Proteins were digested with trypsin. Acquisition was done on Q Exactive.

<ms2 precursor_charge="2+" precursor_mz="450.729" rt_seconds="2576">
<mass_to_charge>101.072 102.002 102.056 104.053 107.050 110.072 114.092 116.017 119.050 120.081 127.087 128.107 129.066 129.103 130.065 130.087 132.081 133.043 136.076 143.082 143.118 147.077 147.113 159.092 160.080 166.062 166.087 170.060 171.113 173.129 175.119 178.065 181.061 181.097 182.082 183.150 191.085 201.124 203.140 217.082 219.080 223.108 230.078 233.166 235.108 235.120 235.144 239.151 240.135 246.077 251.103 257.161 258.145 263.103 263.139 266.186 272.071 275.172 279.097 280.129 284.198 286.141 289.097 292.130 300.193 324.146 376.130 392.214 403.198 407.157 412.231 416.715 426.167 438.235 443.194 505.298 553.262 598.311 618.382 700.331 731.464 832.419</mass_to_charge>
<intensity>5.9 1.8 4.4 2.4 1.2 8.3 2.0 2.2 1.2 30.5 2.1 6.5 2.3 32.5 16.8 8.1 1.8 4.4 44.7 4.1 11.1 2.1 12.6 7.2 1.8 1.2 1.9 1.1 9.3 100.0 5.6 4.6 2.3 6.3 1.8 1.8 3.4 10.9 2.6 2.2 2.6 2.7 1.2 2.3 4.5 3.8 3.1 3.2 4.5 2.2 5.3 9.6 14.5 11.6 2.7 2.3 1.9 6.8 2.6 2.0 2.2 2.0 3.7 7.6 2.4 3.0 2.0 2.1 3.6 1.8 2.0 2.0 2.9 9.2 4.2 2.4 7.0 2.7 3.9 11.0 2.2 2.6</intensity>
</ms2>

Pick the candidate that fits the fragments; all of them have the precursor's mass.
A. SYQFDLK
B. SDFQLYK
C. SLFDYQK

Choice C, SLFDYQK. Per candidate, the matched b and y ions number 2 for A, 1 for B and 6 for C.

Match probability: 98%
Interpreted peaks:
101.07  immonium Q
120.08  immonium F
129.10  y1-H2O
130.09  y1-NH3
136.08  immonium Y
147.11  y1
173.13  a2
201.12  b2
235.11  internal FD-CO
251.10  internal DY-CO
257.16  y2-H2O
258.15  y2-NH3
263.10  internal FD
275.17  y2
279.10  internal DY
292.13  internal YQ
407.16  internal DYQ
426.17  internal FDY
438.24  y3
553.26  y4
700.33  y5